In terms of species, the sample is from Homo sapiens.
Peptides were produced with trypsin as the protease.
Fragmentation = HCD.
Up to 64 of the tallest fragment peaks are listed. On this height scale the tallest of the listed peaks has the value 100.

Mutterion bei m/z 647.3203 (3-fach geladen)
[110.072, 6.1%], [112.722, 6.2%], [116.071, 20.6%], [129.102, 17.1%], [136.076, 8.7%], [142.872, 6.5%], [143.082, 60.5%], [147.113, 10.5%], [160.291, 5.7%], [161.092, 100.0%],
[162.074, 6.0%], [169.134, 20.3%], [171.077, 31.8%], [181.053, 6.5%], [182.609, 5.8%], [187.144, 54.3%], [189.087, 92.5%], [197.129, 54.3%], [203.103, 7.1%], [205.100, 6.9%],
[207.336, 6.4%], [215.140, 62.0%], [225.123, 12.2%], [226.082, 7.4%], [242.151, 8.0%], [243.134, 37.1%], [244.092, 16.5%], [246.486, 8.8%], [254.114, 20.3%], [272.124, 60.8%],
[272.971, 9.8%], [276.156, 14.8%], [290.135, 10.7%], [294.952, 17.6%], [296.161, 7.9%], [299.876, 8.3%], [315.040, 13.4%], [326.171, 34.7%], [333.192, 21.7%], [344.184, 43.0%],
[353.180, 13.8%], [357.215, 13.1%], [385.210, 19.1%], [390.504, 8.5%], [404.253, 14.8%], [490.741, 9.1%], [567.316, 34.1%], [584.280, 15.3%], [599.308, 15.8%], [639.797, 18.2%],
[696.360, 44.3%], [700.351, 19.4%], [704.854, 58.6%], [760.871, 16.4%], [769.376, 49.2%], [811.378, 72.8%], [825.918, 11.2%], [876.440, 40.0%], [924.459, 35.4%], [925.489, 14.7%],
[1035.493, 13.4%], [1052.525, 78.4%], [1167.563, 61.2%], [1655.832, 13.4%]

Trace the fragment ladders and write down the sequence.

Precursor: m/z 647.3203; charge: 3+; neutral mass: 1938.939 Da.

y ions: C-terminus first, starting mass water plus a proton (19.018):
y1 147.113: +128.095 = K
y2 276.156: +129.043 = E
y3 404.253: +128.097 = K
y4 567.316: +163.063 = Y
y5 696.360: +129.044 = E
y6 811.378: +115.018 = D
y7 924.459: +113.081 = L/I
y8 1052.525: +128.066 = Q
y9 1167.563: +115.038 = a gap consistent with D
Last y ion to whole peptide (MH+): 772.38 = an unread stretch

Reading the b ions from the N-terminus, with a proton (1.007) as the start:
b2 189.087: +188.080 = a mass that would fit G + M, or S + T
b3 290.135: +101.048 = T

The complement of y 1167.563 lies 483.26 from b 290.135: an unread stretch

That gives [188.080]T[483.26][115.038]QLDEYKEK; these steps do not settle the rest. Mass does not tell L from I, so L stands for either.

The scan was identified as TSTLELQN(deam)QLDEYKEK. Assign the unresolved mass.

The gap of 188.080 is TS, calculated 188.080.
The gap of 483.26 is LELQ, calculated 483.269.
The gap of 115.038 is N(deam), calculated 115.027.
The peptide's calculated mass is 1938.942 Da.

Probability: 0.95
Assigned peaks: y1-H2O (129.102), immonium Y (136.076), y1 (147.113), a2 (161.092), b2-H2O (171.077), internal TL-CO (187.144), b2 (189.087), internal TL-H2O (197.129), internal TL (215.140), internal LE-H2O (225.123), internal LQ (242.151), internal LE (243.134), internal QN(deam) (244.092), b3-H2O (272.124), y2 (276.156), b3 (290.135), internal TLE-H2O (326.171), internal TLE (344.184), b4-H2O (385.210), y3 (404.253), y4 (567.316), y9²⁺ (584.280), y10-NH3²⁺ (639.797), y5 (696.360), y11²⁺ (704.854), y12-NH3²⁺ (760.871), y12²⁺ (769.376), y6 (811.378), y13²⁺ (825.918), y14²⁺ (876.440), y7 (924.459), y8-NH3 (1035.493), y8 (1052.525), y9 (1167.563)